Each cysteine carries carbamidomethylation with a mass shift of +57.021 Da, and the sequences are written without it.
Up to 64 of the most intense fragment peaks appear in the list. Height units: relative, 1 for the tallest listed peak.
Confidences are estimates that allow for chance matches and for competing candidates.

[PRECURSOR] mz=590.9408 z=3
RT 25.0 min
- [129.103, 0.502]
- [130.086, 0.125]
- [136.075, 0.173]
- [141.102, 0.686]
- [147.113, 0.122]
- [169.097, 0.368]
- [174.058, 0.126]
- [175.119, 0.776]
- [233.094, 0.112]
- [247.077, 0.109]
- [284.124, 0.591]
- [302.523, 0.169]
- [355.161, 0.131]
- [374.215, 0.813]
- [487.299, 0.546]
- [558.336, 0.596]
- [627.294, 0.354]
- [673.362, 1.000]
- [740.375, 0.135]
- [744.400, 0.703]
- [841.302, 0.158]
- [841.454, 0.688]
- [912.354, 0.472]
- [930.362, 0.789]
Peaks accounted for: 175.119 = y1, 374.215 = y3, 487.299 = y4, 558.336 = y5, 673.362 = y6, 744.400 = y7, 841.454 = y8, 247.077 = b2, 930.362 = b9, 912.354 = b9-H2O, 141.102 = int. AP-CO, 169.097 = int. AP, 284.124 = int. PAD, 355.161 = int. APAD
Top candidate: MDTDHTGTAPADALAQR (99%)
PTMs: none | Chemical formula: C71H115N23O28S | Calculated mass: 1769.8003 Da | Mass error: +0.2 ppm | Backbone bonds with an ion: 8 of 16 | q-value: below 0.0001 | Order not fixed by the main ion series: M1-D2, T3-A9, A15-Q16

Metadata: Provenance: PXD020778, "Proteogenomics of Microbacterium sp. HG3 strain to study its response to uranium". Sample source (organism): Microbacterium sp. Digestion of the proteins employed trypsin. Data acquired on Q Exactive HF.